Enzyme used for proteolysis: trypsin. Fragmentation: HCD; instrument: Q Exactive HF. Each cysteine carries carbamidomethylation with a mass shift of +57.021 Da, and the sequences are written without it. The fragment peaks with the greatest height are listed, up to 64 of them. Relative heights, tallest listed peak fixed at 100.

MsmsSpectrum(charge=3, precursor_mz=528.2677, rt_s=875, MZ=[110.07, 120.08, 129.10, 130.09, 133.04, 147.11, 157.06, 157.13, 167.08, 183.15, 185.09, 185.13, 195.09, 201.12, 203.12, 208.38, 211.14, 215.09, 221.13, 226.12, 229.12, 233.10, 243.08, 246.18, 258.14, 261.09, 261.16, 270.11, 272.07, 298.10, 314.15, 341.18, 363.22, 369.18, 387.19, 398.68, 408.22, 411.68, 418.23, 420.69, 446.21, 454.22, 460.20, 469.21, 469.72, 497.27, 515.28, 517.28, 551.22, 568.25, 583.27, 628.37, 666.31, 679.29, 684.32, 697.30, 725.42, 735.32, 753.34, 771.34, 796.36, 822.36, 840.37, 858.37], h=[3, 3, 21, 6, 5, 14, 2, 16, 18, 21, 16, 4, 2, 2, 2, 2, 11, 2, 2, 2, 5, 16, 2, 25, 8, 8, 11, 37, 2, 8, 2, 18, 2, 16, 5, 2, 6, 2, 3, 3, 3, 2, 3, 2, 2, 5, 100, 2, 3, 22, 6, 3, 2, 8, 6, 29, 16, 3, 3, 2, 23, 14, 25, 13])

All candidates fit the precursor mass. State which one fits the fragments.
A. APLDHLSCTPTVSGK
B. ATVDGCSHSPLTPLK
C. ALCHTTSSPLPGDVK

Answer C: ALCHTTSSPLPGDVK. Matches (b and y ions) = 1 for A, 2 for B and 13 for C.

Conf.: 0.99
Marked peaks: 110.07 (Imm-H); 129.10 (y1-H2O+); 130.09 (y1-NH3+); 133.04 (Imm-C(cam)); 147.11 (y1+); 157.13 (a2+); 167.08 (internal-SP-H2O); 183.15 (internal-PL-CO); 185.09 (internal-SP); 185.13 (b2+); 211.14 (internal-PL); 246.18 (y2+); 258.14 (y5++); 270.11 (internal-PGD); 298.10 (internal-CH); 363.22 (y7++); 369.18 (internal-PGDV); 418.23 (y4+); 420.69 (b8-H2O++); 469.21 (b9-H2O++); 469.72 (b9-H2O++ M+1); 497.27 (y5-H2O+); 515.28 (y5+); 583.27 (b5+); 628.37 (y6+); 666.31 (b6-H2O+); 684.32 (b6+); 725.42 (y7+); 753.34 (b7-H2O+); 771.34 (b7+); 840.37 (b8-H2O+); 858.37 (b8+)